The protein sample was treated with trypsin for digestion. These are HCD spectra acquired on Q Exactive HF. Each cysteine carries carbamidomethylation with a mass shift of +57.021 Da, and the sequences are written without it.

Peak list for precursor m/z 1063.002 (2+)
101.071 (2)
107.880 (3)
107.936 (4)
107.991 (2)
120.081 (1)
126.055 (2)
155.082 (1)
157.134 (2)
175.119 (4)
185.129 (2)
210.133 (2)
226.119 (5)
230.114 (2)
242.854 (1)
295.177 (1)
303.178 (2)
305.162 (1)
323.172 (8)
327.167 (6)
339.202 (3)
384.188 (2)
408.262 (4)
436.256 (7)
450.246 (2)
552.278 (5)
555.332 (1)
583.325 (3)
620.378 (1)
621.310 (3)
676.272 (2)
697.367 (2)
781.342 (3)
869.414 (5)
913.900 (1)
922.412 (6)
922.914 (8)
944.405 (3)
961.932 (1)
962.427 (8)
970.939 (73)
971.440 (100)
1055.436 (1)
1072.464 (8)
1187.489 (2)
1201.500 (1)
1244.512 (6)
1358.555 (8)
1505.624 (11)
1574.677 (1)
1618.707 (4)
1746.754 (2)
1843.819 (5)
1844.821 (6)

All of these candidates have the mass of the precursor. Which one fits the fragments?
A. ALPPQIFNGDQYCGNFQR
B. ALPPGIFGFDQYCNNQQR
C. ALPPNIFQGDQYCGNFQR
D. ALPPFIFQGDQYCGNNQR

A, that is, ALPPQIFNGDQYCGNFQR. Tally of matched b and y ions: 18 for A, 8 for B, 14 for C and 7 for D.

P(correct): 0.99
Interpreted peaks: y_1 = 175.119; y_2 = 303.178; y_3 = 450.246; y_5 = 621.310; y_6 = 781.342; y_7 = 944.405; y_8 = 1072.464; y_9 = 1187.489; y_10 = 1244.512; y_11 = 1358.555; y_12 = 1505.624; y_13 = 1618.707; y_14 = 1746.754; y_15 = 1843.819; y_15^2 = 922.412; y_16^2 = 970.939; b_2 = 185.129; b_6 = 620.378; y_8-17 = 1055.436; y_15-17^2 = 913.900; y_16-18^2 = 961.932; y_16-17^2 = 962.427; a_2 = 157.134; int PQ = 226.119; int PPQ = 323.172; int PQI = 339.202; int LPPQ = 436.256; int PPQIF = 583.325; int PPQIFN = 697.367; Imm-Q = 101.071; Imm-F = 120.081; y_15^2 M+1 = 922.914; y_16^2 M+1 = 971.440; y_15 M+1 = 1844.821